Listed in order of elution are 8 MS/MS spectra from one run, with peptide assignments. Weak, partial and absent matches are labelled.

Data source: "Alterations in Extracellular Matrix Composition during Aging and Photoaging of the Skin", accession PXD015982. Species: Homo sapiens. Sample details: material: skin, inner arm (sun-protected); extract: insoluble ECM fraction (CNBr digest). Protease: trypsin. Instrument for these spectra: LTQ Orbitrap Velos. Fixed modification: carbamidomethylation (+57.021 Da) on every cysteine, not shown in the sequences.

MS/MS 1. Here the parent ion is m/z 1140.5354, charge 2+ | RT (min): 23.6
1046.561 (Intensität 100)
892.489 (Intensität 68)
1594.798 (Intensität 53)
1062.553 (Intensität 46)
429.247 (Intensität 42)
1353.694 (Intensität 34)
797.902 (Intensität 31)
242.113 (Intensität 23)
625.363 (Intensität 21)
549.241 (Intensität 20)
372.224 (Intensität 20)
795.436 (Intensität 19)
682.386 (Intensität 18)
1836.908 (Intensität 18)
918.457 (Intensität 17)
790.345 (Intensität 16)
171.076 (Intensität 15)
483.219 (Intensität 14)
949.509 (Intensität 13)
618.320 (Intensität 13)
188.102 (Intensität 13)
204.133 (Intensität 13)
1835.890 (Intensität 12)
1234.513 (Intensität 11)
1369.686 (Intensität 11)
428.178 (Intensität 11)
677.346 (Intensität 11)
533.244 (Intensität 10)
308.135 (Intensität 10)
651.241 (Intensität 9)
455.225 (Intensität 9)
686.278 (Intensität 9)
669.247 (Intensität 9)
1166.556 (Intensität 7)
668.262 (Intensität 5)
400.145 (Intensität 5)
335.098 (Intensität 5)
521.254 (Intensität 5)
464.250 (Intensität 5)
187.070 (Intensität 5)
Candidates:
  GENGSP(ox)GAP(ox)GAP(ox)GHPGPP(ox)GPVGPAGK (favoured, 70%)
Assigned peaks:
1046.561 (Intensität 100) = y12
892.489 (Intensität 68) = y10
1594.798 (Intensität 53) = y18
1062.553 (Intensität 46) = ?
429.247 (Intensität 42) = y5
1353.694 (Intensität 34) = y15
797.902 (Intensität 31) = y18²⁺
242.113 (Intensität 23) = int(P(ox)GA)
625.363 (Intensität 21) = y7
549.241 (Intensität 20) = int(P(ox)GAP(ox)GH)
372.224 (Intensität 20) = y4
795.436 (Intensität 19) = y9
682.386 (Intensität 18) = y8
1836.908 (Intensität 18) = y21+i
918.457 (Intensität 17) = y21²⁺
790.345 (Intensität 16) = ?
171.076 (Intensität 15) = int(P(ox)G)
483.219 (Intensität 14) = int(P(ox)GAP(ox)GA)
949.509 (Intensität 13) = y11
618.320 (Intensität 13) = ?
188.102 (Intensität 13) = ?
204.133 (Intensität 13) = y2
1835.890 (Intensität 12) = y21
1234.513 (Intensität 11) = b14
1369.686 (Intensität 11) = ?
428.178 (Intensität 11) = ?
677.346 (Intensität 11) = y15²⁺
533.244 (Intensität 10) = ?
308.135 (Intensität 10) = int(P(ox)GH)
651.241 (Intensität 9) = ?
455.225 (Intensität 9) = ?
686.278 (Intensität 9) = b8
669.247 (Intensität 9) = b8-NH3
1166.556 (Intensität 7) = ?
668.262 (Intensität 5) = b8-H2O
400.145 (Intensität 5) = ?
335.098 (Intensität 5) = ?
521.254 (Intensität 5) = ?
464.250 (Intensität 5) = int(PP(ox)GPV)
187.070 (Intensität 5) = b2

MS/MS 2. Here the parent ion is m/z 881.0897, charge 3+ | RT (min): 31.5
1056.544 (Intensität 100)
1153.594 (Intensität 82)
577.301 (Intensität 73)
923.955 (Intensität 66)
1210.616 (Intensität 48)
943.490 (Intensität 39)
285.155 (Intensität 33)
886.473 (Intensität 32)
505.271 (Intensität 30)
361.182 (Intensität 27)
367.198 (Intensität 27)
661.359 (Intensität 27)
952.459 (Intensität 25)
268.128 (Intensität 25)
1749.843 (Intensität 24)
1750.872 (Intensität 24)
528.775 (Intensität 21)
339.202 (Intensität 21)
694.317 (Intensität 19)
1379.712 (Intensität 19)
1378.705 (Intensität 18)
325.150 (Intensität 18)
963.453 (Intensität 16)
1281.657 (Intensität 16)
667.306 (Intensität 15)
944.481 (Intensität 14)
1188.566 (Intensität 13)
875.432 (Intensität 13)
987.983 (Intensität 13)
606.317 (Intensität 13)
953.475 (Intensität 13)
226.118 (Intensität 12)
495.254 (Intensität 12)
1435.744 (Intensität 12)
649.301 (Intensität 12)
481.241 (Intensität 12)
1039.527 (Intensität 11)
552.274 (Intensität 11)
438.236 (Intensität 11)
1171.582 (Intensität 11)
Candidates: no confident match

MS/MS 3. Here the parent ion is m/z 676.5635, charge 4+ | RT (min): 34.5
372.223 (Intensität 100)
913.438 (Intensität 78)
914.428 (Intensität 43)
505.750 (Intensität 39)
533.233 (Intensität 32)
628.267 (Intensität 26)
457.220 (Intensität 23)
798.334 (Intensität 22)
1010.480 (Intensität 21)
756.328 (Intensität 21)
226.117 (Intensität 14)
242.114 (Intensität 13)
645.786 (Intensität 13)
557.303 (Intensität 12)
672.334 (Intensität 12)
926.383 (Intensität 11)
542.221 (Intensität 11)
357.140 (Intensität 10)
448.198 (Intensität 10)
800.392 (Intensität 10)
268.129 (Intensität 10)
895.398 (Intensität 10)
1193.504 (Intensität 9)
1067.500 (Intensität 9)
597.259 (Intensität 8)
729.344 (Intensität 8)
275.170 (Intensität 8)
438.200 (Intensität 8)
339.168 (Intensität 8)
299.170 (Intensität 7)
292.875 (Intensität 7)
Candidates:
  GAP(ox)GDRGEP(ox)GPP(ox)GPAGFAGPP(ox)GADGQPGAK (outside chance, 35%)
Assigned peaks:
372.223 (Intensität 100) = y4
913.438 (Intensität 78) = y10
914.428 (Intensität 43) = ?
505.750 (Intensität 39) = y11²⁺
533.233 (Intensität 32) = ?
628.267 (Intensität 26) = int(P(ox)GDRGE)
457.220 (Intensität 23) = y10²⁺
798.334 (Intensität 22) = ?
1010.480 (Intensität 21) = y11
756.328 (Intensität 21) = b8
226.117 (Intensität 14) = int(QP)
242.114 (Intensität 13) = b3
645.786 (Intensität 13) = b14²⁺
557.303 (Intensität 12) = y6
672.334 (Intensität 12) = y7
926.383 (Intensität 11) = b10
542.221 (Intensität 11) = int(P(ox)GADGQ)
357.140 (Intensität 10) = int(AP(ox)GD)
448.198 (Intensität 10) = ?
800.392 (Intensität 10) = y9
268.129 (Intensität 10) = int(P(ox)GP)
895.398 (Intensität 10) = ?
1193.504 (Intensität 9) = b13
1067.500 (Intensität 9) = y12
597.259 (Intensität 8) = b13²⁺
729.344 (Intensität 8) = ?
275.170 (Intensität 8) = y3
438.200 (Intensität 8) = int(P(ox)GPP(ox)G)
339.168 (Intensität 8) = int(P(ox)GPA)
299.170 (Intensität 7) = ?
292.875 (Intensität 7) = ?

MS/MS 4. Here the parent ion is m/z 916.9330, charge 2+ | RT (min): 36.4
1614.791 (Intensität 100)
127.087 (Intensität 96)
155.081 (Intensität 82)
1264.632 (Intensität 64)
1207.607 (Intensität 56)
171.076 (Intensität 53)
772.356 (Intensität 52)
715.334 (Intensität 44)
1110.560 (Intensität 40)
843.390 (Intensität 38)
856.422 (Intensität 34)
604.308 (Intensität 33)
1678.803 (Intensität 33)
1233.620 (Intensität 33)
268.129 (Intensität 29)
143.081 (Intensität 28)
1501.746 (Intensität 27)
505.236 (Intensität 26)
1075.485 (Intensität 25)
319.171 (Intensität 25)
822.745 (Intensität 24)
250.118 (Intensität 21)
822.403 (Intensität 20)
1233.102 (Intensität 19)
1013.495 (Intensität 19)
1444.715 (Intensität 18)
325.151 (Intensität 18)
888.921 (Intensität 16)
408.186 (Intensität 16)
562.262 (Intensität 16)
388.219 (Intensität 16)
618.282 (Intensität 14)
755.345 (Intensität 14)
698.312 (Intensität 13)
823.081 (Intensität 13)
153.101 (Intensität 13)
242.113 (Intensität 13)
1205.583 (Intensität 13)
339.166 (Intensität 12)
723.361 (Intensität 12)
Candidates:
  GPP(ox)GPM(ox)GPPGLAGPP(ox)GESGR (uncertain, 45%)
  GPP(ox)GP(ox)MGPPGLAGPP(ox)GESGR (outside chance, 25%)
The peaks do not settle the modification site.
Assigned peaks for the leading candidate:
1614.791 (Intensität 100) = y18-CH4SO
127.087 (Intensität 96) = a2
155.081 (Intensität 82) = b2
1264.632 (Intensität 64) = y14
1207.607 (Intensität 56) = y13
171.076 (Intensität 53) = int(P(ox)G)
772.356 (Intensität 52) = y8
715.334 (Intensität 44) = y7
1110.560 (Intensität 40) = y12
843.390 (Intensität 38) = y9
856.422 (Intensität 34) = ?
604.308 (Intensität 33) = y13²⁺
1678.803 (Intensität 33) = y18
1233.620 (Intensität 33) = ?
268.129 (Intensität 29) = b3
143.081 (Intensität 28) = int(P(ox)G-CO)
1501.746 (Intensität 27) = y17-CH4SO
505.236 (Intensität 26) = y5
1075.485 (Intensität 25) = ?
319.171 (Intensität 25) = y3
822.745 (Intensität 24) = ?
250.118 (Intensität 21) = b3-H2O
822.403 (Intensität 20) = ?
1233.102 (Intensität 19) = ?
1013.495 (Intensität 19) = y11
1444.715 (Intensität 18) = y16-CH4SO
325.151 (Intensität 18) = b4
888.921 (Intensität 16) = ?
408.186 (Intensität 16) = ?
562.262 (Intensität 16) = b7-CH4SO
388.219 (Intensität 16) = ?
618.282 (Intensität 14) = y6
755.345 (Intensität 14) = ?
698.312 (Intensität 13) = y7-NH3
823.081 (Intensität 13) = ?
153.101 (Intensität 13) = ?
242.113 (Intensität 13) = ?
1205.583 (Intensität 13) = ?
339.166 (Intensität 12) = int(AGPP(ox))
723.361 (Intensität 12) = ?

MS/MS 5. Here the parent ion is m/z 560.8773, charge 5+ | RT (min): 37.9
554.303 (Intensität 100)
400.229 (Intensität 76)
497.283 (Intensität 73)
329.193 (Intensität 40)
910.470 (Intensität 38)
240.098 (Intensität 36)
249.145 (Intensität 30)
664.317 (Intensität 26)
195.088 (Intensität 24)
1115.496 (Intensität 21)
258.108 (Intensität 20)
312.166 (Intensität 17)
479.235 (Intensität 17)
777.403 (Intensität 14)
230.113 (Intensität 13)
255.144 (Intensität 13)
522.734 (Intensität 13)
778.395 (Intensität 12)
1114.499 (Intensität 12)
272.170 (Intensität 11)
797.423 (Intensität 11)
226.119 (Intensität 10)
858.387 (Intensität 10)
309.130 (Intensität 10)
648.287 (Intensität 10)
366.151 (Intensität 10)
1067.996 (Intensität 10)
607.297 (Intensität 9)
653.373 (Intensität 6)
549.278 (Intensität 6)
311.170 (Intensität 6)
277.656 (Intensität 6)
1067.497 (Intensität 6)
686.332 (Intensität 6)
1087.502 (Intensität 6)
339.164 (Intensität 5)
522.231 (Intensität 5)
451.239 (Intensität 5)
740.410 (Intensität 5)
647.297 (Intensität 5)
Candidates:
  GHNGLQGLP(ox)GIAGHHGDQGAP(ox)GSVGPAGPR (favoured, 65%)
Assigned peaks:
554.303 (Intensität 100) = y6
400.229 (Intensität 76) = y4
497.283 (Intensität 73) = y5
329.193 (Intensität 40) = y3
910.470 (Intensität 38) = y10
240.098 (Intensität 36) = int(P(ox)GS-H2O)
249.145 (Intensität 30) = y5²⁺
664.317 (Intensität 26) = b7
195.088 (Intensität 24) = b2
1115.496 (Intensität 21) = ?
258.108 (Intensität 20) = int(P(ox)GS)
312.166 (Intensität 17) = y3-NH3
479.235 (Intensität 17) = b5
777.403 (Intensität 14) = b8
230.113 (Intensität 13) = ?
255.144 (Intensität 13) = y2-NH3
522.734 (Intensität 13) = ?
778.395 (Intensität 12) = ?
1114.499 (Intensität 12) = ?
272.170 (Intensität 11) = y2
797.423 (Intensität 11) = y9
226.119 (Intensität 10) = int(GPA)
858.387 (Intensität 10) = ?
309.130 (Intensität 10) = b3
648.287 (Intensität 10) = ?
366.151 (Intensität 10) = b4
1067.996 (Intensität 10) = ?
607.297 (Intensität 9) = b6
653.373 (Intensität 6) = y7
549.278 (Intensität 6) = int(P(ox)GIAGH)
311.170 (Intensität 6) = ?
277.656 (Intensität 6) = y6²⁺
1067.497 (Intensität 6) = ?
686.332 (Intensität 6) = ?
1087.502 (Intensität 6) = ?
339.164 (Intensität 5) = ?
522.231 (Intensität 5) = ?
451.239 (Intensität 5) = a5
740.410 (Intensität 5) = y8
647.297 (Intensität 5) = b7-NH3

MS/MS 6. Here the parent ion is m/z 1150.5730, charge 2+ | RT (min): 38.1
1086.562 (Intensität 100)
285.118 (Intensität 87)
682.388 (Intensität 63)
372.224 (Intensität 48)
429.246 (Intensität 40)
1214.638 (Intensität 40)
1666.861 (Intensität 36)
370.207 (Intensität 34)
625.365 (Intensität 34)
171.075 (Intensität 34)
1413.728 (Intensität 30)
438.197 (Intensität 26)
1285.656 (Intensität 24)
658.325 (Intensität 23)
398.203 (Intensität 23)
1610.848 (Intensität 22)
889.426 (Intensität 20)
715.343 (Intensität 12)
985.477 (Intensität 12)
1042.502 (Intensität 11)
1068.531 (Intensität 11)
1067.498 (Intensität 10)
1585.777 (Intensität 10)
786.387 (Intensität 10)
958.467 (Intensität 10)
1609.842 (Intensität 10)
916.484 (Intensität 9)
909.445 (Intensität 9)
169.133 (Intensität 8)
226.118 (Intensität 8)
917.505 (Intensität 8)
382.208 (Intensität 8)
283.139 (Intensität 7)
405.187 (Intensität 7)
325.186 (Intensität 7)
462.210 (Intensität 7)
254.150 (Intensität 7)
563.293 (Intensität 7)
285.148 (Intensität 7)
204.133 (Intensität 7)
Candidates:
  GYP(ox)GNIGP(ox)VGAAGAP(ox)GPHGPVGPAGK (outside chance, 35%)
Assigned peaks:
1086.562 (Intensität 100) = y12
285.118 (Intensität 87) = int(P(ox)GN)
682.388 (Intensität 63) = y8
372.224 (Intensität 48) = y4
429.246 (Intensität 40) = y5
1214.638 (Intensität 40) = y14
1666.861 (Intensität 36) = ?
370.207 (Intensität 34) = ?
625.365 (Intensität 34) = y7
171.075 (Intensität 34) = int(P(ox)G)
1413.728 (Intensität 30) = y17
438.197 (Intensität 26) = ?
1285.656 (Intensität 24) = y15
658.325 (Intensität 23) = ?
398.203 (Intensität 23) = int(P(ox)GNI)
1610.848 (Intensität 22) = ?
889.426 (Intensität 20) = ?
715.343 (Intensität 12) = ?
985.477 (Intensität 12) = ?
1042.502 (Intensität 11) = ?
1068.531 (Intensität 11) = b12-H2O
1067.498 (Intensität 10) = ?
1585.777 (Intensität 10) = ?
786.387 (Intensität 10) = ?
958.467 (Intensität 10) = ?
1609.842 (Intensität 10) = ?
916.484 (Intensität 9) = y10
909.445 (Intensität 9) = ?
169.133 (Intensität 8) = ?
226.118 (Intensität 8) = int(GPA)
917.505 (Intensität 8) = ?
382.208 (Intensität 8) = ?
283.139 (Intensität 7) = int(GPAG)
405.187 (Intensität 7) = int(P(ox)GPH)
325.186 (Intensität 7) = int(VGPA)
462.210 (Intensität 7) = int(P(ox)GPHG)
254.150 (Intensität 7) = int(GPV)
563.293 (Intensität 7) = ?
285.148 (Intensität 7) = ?
204.133 (Intensität 7) = y2

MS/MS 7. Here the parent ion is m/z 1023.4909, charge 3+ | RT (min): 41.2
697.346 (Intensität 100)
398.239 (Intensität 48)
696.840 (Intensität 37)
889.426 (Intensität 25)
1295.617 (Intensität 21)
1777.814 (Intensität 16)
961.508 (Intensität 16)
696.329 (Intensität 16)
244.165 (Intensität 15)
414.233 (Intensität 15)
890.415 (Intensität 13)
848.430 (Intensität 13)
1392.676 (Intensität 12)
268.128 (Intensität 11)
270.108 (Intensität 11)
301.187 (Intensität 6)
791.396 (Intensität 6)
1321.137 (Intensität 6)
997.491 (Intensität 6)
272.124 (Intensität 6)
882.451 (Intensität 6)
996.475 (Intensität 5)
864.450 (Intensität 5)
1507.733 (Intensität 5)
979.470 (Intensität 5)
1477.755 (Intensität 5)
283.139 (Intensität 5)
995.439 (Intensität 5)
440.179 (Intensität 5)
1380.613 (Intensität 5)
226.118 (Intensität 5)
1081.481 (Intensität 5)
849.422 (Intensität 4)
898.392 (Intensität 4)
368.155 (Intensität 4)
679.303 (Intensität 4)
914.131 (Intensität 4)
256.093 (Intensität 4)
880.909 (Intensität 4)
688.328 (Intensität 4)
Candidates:
  GDTGPP(ox)GPQGLQGLP(ox)GTGGPP(ox)GENGKP(ox)GEPGPK (outside chance, 25%)
  GDTGPP(ox)GPQGLQGLP(ox)GTGGPP(ox)GENGKPGEP(ox)GPK (outside chance, 5%)
The peaks do not settle the modification site.
Assigned peaks for the leading candidate:
697.346 (Intensität 100) = y7
398.239 (Intensität 48) = y4
696.840 (Intensität 37) = y14²⁺
889.426 (Intensität 25) = y19²⁺
1295.617 (Intensität 21) = y13
1777.814 (Intensität 16) = y19
961.508 (Intensität 16) = ?
696.329 (Intensität 16) = ?
244.165 (Intensität 15) = y2
414.233 (Intensität 15) = ?
890.415 (Intensität 13) = ?
848.430 (Intensität 13) = ?
1392.676 (Intensität 12) = y14
268.128 (Intensität 11) = int(GPP(ox))
270.108 (Intensität 11) = ?
301.187 (Intensität 6) = y3
791.396 (Intensität 6) = ?
1321.137 (Intensität 6) = y28²⁺
997.491 (Intensität 6) = ?
272.124 (Intensität 6) = int(P(ox)GT)
882.451 (Intensität 6) = y9
996.475 (Intensität 5) = ?
864.450 (Intensität 5) = y9-H2O
1507.733 (Intensität 5) = ?
979.470 (Intensität 5) = y10-NH3
1477.755 (Intensität 5) = ?
283.139 (Intensität 5) = int(GPQ)
995.439 (Intensität 5) = ?
440.179 (Intensität 5) = ?
1380.613 (Intensität 5) = ?
226.118 (Intensität 5) = int(PQ)
1081.481 (Intensität 5) = ?
849.422 (Intensität 4) = ?
898.392 (Intensität 4) = ?
368.155 (Intensität 4) = ?
679.303 (Intensität 4) = ?
914.131 (Intensität 4) = ?
256.093 (Intensität 4) = b3-H2O
880.909 (Intensität 4) = y19-NH3²⁺
688.328 (Intensität 4) = y14-NH3²⁺

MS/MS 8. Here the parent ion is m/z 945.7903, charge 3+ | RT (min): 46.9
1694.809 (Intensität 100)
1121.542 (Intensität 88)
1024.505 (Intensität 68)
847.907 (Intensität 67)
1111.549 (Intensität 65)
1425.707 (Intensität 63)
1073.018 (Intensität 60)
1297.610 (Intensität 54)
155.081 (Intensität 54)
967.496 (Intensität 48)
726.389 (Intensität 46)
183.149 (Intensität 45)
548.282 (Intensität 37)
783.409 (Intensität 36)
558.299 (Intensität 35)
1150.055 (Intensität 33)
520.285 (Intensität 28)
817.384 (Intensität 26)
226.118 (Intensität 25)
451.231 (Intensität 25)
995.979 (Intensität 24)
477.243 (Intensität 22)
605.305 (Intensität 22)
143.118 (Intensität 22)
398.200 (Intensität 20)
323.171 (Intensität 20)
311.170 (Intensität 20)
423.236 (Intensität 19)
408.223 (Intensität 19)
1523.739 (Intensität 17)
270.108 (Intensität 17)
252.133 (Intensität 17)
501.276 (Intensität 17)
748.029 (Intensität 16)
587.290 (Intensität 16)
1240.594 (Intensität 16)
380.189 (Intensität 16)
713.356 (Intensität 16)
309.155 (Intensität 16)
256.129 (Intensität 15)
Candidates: unidentified